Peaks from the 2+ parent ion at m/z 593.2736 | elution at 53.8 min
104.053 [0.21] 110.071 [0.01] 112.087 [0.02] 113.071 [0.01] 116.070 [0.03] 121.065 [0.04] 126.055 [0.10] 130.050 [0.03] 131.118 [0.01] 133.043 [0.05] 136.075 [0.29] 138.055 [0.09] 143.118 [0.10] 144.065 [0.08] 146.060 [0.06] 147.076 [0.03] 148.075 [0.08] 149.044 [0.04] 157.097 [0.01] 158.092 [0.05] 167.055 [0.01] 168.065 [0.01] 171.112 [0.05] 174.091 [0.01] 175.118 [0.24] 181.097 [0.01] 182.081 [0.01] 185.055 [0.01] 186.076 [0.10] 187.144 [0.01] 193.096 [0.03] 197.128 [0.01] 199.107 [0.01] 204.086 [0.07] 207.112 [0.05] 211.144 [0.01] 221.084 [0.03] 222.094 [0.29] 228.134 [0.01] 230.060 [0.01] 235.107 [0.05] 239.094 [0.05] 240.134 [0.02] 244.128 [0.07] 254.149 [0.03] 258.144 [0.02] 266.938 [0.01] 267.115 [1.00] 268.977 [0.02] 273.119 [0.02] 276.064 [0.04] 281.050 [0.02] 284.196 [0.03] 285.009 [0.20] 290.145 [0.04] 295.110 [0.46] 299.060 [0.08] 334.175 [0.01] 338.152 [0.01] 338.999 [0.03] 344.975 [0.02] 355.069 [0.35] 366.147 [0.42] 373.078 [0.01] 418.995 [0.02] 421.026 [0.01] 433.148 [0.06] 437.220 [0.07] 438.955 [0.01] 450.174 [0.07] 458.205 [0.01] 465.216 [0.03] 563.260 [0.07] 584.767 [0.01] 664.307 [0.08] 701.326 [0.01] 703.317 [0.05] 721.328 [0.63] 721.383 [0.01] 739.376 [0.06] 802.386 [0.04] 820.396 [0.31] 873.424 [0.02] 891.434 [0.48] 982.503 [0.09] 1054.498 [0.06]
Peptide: MYAVGTLC(cam)DR, very strong
PTMs: carbamidomethylation on C8
Chemical formula: C49H80N14O16S2
Monoisotopic mass: 1184.5318 Da
Precursor mass error: +0.7 ppm
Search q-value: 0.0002
From protein: UNC-52/Perlecan, putative (Bm8494, A0A4E9FES7)
Protein positions: 684-693
Organism: Brugia malayi
Neutral mass: 1184.533 Da
Order not shown by the fragments: none
Assignments: 104.053 -> immonium M, 112.087 -> immonium R-NH3, 133.043 -> immonium C(cam), 136.075 -> immonium Y, 143.118 -> internal-AV-CO, 157.097 -> internal-VG, 158.092 -> y1-NH3+, 171.112 -> internal-AV, 175.118 -> y1+, 207.112 -> internal-YA-CO, 228.134 -> internal-AVG, 235.107 -> internal-YA, 240.134 -> internal-VGT-H2O, 258.144 -> internal-VGT, 267.115 -> a2+, 273.119 -> y2-NH3+, 276.064 -> internal-C(cam)D, 290.145 -> y2+, 295.110 -> b2+, 334.175 -> internal-YAV, 338.152 -> a3+, 366.147 -> b3+, 433.148 -> y3-NH3+, 437.220 -> a4+, 450.174 -> y3+, 465.216 -> b4+, 563.260 -> y4+, 664.307 -> y5+, 703.317 -> y6-H2O+, 721.328 -> y6+, 802.386 -> y7-H2O+, 820.396 -> y7+, 873.424 -> y8-H2O+, 891.434 -> y8+, 1054.498 -> y9+

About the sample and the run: Sampled organism(s): Brugia malayi. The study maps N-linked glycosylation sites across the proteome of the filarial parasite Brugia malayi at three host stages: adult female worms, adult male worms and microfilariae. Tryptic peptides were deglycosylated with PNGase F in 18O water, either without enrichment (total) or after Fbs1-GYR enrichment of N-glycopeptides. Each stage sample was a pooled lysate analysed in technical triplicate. Protein cleavage by trypsin. Measured on Q Exactive (HCD).